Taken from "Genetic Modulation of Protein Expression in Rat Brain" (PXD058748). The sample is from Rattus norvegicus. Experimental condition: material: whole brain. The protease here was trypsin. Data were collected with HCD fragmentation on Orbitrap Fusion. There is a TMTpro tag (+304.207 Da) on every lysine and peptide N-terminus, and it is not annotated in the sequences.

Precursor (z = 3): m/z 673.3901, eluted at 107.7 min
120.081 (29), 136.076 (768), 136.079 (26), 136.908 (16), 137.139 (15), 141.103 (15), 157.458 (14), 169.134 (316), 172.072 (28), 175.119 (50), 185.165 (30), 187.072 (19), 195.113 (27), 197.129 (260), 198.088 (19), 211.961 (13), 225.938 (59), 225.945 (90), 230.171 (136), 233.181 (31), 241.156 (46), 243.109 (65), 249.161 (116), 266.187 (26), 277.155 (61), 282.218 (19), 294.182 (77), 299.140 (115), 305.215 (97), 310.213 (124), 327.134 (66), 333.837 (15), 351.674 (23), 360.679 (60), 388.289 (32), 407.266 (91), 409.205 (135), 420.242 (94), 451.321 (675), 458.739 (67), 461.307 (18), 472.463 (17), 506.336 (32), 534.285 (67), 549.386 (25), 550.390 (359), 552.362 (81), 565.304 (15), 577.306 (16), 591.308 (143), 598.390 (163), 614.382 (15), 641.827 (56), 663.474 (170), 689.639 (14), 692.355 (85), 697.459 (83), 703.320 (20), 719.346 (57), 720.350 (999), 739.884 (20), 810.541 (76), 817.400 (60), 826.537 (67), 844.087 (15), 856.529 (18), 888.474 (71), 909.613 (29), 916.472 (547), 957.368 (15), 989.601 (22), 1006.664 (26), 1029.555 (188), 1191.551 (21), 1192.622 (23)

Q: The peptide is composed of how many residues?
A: Number of residues: 12.

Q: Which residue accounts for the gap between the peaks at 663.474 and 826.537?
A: The residue matching the gap of 163.063 is tyrosine (Y), residue mass 163.063.

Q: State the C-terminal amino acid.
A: Lysine (K).

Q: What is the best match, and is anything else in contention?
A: DNGEPVIYYLVK 99%

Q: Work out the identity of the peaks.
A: immonium Y at 136.076, int. PV-CO at 169.134, int. NG at 172.072, int. GE at 187.072, int. PV at 197.129, int. IY-CO at 249.161, int. IY at 277.155, int. YY-CO at 299.140, tag ion at 305.215, int. PVI at 310.213, int. YY at 327.134, b1 at 420.242, y1 at 451.321, b2 at 534.285, y2 at 550.390, b3 at 591.308, y3 at 663.474, a4 at 692.355, b4-NH3 at 703.320, b4 at 720.350, b5 at 817.400, y4 at 826.537, a6 at 888.474, b6 at 916.472, y5 at 989.601, b7 at 1029.555, b8 at 1192.622

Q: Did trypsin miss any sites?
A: Count: 0.

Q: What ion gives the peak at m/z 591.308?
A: m/z 591.308, ion b3, the first 3 residues (DNG), charge 1+.